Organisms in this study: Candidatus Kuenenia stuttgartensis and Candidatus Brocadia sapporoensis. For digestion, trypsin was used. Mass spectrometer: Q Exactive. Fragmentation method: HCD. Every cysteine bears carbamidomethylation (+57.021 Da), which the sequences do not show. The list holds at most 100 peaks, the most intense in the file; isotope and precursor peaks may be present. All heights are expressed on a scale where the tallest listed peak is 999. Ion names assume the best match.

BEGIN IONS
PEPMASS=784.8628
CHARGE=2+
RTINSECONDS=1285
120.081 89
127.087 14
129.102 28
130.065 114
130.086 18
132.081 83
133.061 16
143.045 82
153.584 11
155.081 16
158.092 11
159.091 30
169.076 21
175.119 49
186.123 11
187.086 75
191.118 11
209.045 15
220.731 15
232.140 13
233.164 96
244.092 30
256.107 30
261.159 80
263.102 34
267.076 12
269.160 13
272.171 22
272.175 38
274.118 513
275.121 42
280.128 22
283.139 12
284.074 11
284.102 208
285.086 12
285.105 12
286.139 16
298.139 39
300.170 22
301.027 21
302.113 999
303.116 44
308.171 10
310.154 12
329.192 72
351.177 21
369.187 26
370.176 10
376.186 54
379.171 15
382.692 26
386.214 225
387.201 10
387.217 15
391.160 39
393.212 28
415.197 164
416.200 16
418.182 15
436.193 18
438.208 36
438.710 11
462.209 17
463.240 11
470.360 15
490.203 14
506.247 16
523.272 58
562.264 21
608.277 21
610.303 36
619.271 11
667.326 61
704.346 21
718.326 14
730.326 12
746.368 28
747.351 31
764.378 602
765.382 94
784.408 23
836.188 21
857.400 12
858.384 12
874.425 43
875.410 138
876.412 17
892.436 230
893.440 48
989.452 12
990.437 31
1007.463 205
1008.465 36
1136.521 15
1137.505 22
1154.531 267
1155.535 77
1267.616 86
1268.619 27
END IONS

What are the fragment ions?
175.12 -> y1, 232.14 -> y2, 329.19 -> y3, 386.21 -> y4, 523.27 -> y5, 610.30 -> y6, 667.33 -> y7, 764.38 -> y8, 382.69 -> y8²⁺, 892.44 -> y9, 1007.46 -> y10, 1154.53 -> y11, 1267.62 -> y12, 302.11 -> b2, 415.20 -> b3, 562.26 -> b4, 158.09 -> y1-NH3, 369.19 -> y4-NH3, 506.25 -> y5-NH3, 746.37 -> y8-H2O, 747.35 -> y8-NH3, 874.43 -> y9-H2O, 875.41 -> y9-NH3, 438.21 -> y9-NH3²⁺, 989.45 -> y10-H2O, 990.44 -> y10-NH3, 1136.52 -> y11-H2O, 1137.51 -> y11-NH3, 284.10 -> b2-H2O, 274.12 -> a2, 387.20 -> a3, 127.09 -> internal PG-CO, 155.08 -> internal PG, 233.16 -> internal LF-CO, 244.09 -> internal DQ, 261.16 -> internal LF, 263.10 -> internal FD, 272.18 -> internal WL-CO, 283.14 -> internal QPG, 300.17 -> internal WL, 376.19 -> internal LFD, 379.17 -> internal PGSH, 391.16 -> internal FDQ, 436.19 -> internal PGSHG, 120.08 -> immonium F, 159.09 -> immonium W, 275.12 -> a2 13C, 285.11 -> b2-H2O 13C, 303.12 -> b2 13C, 387.22 -> y4 13C, 416.20 -> b3 13C, 438.71 -> y9-NH3²⁺ 13C, 765.38 -> y8 13C, 876.41 -> y9-NH3 13C, 893.44 -> y9 13C, 1008.47 -> y10 13C, 1155.54 -> y11 13C, 1268.62 -> y12 13C

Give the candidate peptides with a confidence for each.
DWLFDQPGSHGPGR
Chance of being right: 99%
Alternative assignments: n/a